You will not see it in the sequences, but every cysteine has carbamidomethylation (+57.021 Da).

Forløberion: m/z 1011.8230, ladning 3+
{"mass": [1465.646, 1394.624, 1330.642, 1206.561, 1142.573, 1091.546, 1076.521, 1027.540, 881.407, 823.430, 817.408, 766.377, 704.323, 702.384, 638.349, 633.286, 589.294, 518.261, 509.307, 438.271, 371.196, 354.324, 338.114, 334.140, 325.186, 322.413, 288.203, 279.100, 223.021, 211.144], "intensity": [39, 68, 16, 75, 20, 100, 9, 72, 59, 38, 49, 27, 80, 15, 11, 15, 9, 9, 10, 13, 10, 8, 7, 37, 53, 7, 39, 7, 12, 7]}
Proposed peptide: FADALDAIPLNLAENAGMDPIDTM(+15.99)TELR (90%)
Monoisotopic mass: 3032.4471 Da; Precursor mass error: +0.0 ppm; Share of listed intensity explained: 85%; Bond coverage: 13 of 27; Precursor neutral mass: 3032.447 Da; Order taken from the database: F1-D3, A4-L5, P9-L10, N11-N15, G17-M18, P20-I21, T23-E26, L27-R28
Explained peaks:
1091.546  y9
704.323  b7
1206.561  y10
1027.540  b10
1394.624  y12
881.407  y7
325.186  internal PLN
817.408  b8
1465.646  y13
288.203  y2
334.140  b3
766.377  y6
1142.573  y10-CH4SO
633.286  b6
438.271  internal IPLN
638.349  internal PLNLAE
509.307  internal PLNLA
518.261  b5
211.144  internal IP

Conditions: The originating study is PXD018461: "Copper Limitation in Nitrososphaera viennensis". The biological source of the sample is Nitrososphaera viennensis EN76. Recorded for this sample: strain: EN76; material: cells; treatment: copper limitation (TETA chelator); time: 13 days; extract: TRIzol protein extract. Enzymatic digestion was performed using trypsin. Instrument | Q Exactive Plus. Multiply charged fragments may be listed at their singly charged m/z, since the data were charge-deconvoluted.